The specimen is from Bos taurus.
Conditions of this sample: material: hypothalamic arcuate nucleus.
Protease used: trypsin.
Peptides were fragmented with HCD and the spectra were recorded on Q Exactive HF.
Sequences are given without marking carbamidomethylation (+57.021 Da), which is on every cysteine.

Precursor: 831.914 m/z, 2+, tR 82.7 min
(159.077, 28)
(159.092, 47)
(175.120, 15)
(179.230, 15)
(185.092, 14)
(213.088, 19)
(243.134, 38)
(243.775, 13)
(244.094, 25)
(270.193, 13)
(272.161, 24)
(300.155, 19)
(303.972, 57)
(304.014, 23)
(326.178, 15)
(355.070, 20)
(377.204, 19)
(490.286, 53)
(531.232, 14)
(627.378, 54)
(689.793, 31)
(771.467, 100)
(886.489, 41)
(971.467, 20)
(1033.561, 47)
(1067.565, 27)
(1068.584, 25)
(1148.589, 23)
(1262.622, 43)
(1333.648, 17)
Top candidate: SALENDFDPAILTEK (high)
Theoretical neutral mass: 1661.8148 Da | Explained intensity: 53% | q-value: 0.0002 | Protein's organism: Bos taurus
Peaks accounted for: 771.467: y7 | 490.286: y4 | 1033.561: y9 | 1262.622: y11 | 886.489: y8 | 243.134: internal LE | 159.077: b2 | 244.094: internal EN | 272.161: b3 | 1148.589: y10 | 213.088: internal DP | 377.204: y3 | 185.092: internal DP-CO